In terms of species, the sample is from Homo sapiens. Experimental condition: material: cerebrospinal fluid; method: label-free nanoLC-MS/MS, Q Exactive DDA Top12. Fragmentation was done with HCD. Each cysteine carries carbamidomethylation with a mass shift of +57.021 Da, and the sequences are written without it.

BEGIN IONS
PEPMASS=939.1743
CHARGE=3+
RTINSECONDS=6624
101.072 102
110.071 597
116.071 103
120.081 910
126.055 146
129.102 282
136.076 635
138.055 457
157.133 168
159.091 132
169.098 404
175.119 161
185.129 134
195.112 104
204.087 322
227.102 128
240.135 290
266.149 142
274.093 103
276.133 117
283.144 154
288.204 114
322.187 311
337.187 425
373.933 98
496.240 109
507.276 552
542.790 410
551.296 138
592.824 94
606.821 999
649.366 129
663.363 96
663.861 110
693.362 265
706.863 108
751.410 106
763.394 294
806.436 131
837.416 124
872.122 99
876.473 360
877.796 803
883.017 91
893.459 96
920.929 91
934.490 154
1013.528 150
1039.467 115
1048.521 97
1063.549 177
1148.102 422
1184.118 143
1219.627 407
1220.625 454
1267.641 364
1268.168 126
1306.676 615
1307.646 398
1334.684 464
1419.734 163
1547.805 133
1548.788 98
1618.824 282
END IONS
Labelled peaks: [(120.081, "Imm-F"), (877.796, "y24(3+)"), (1306.676, "y11"), (110.071, "Imm-H"), (1220.625, "y10 iso1"), (337.187, "int. PPAA"), (1148.102, "y20(2+)"), (1219.627, "y10"), (1267.641, "y23(2+)"), (322.187, "y2"), (240.135, "int. PAA"), (1618.824, "y14"), (693.362, "y5"), (1063.549, "y8"), (157.133, "a2"), (1419.734, "y12"), (175.119, "y1"), (934.490, "y7"), (266.149, "int. PPA"), (185.129, "b2"), (1547.805, "y13"), (806.436, "y6"), (101.072, "Imm-Q")]
Best match: ALPPAAPLSELHAQLSGVEQLLEEFR, probability 99%
Mods: none
Formula: C127H203N33O39
Protein's organism: Homo sapiens